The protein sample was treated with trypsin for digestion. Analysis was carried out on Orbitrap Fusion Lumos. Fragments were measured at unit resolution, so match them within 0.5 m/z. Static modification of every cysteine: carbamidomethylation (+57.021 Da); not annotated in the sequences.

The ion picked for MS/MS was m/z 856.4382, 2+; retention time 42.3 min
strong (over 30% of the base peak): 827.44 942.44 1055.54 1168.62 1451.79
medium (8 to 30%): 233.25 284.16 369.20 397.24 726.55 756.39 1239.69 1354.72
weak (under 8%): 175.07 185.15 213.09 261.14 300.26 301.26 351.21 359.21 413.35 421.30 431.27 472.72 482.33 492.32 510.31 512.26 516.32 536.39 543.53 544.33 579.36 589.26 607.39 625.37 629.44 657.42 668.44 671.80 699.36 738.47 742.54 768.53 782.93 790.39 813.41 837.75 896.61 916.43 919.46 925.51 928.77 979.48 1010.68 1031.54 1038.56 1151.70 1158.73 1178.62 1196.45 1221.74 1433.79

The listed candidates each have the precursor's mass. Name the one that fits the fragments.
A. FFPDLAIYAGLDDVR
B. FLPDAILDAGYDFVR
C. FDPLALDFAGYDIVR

B

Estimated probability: 99%
Assignments: 233.25 a2, 261.14 b2, 421.30 y3, 516.32 a5, 536.39 y4, 544.33 b5, 629.44 a6, 657.42 b6, 699.36 y5, 726.55 y13 2+, 756.39 y6, 827.44 y7, 942.44 y8, 1038.56 y9-NH3, 1055.54 y9, 1168.62 y10, 1239.69 y11, 1354.72 y12, 1451.79 y13